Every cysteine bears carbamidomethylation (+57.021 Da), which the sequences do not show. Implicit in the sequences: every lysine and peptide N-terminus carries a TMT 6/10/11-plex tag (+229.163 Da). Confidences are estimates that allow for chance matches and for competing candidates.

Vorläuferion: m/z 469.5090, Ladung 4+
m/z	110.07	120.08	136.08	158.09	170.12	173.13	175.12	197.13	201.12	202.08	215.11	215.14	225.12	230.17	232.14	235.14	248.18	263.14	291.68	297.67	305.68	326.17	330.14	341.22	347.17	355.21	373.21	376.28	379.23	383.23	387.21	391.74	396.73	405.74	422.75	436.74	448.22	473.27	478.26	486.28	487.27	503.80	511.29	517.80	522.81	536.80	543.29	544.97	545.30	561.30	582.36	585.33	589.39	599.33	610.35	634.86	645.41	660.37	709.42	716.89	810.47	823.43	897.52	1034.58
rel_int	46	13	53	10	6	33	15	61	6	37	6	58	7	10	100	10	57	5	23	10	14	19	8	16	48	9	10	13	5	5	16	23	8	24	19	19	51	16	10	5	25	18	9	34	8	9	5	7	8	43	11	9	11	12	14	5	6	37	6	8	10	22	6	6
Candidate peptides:
- ELTVGSVHYVLTN[+0.9840]GR, more likely than not, 65%
- EITVGSVHYVLTN[+0.9840]GR, less likely, 30%
Neutral mass: 1874.007 Da
Fragment ions for the first candidate: 110.07 is imm(H), 136.08 is imm(Y), 158.09 is y1-NH3, 173.13 is internal TV-CO, 175.12 is y1, 197.13 is internal LT-H2O, 201.12 is internal TV, 215.11 is y2-NH3, 215.14 is internal LT, 230.17 is tag ion, 232.14 is y2, 235.14 is internal YV-CO, 263.14 is internal YV, 330.14 is y3-NH3, 347.17 is y3, 448.22 is y4, 517.80 is b8-H2O++, 543.29 is y5-H2O, 561.30 is y5, 599.33 is b9-H2O++, 660.37 is y6, 823.43 is y7, 897.52 is b7-H2O, 1034.58 is b8-H2O

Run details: Organism of origin: Chryseobacterium sp. P567. Experimental condition: strain: WX1; material: cells; time: 24 h; medium: doxycycline degradation medium. Digestion protease: trypsin. Instrument: Orbitrap Exploris 480; fragmentation: HCD.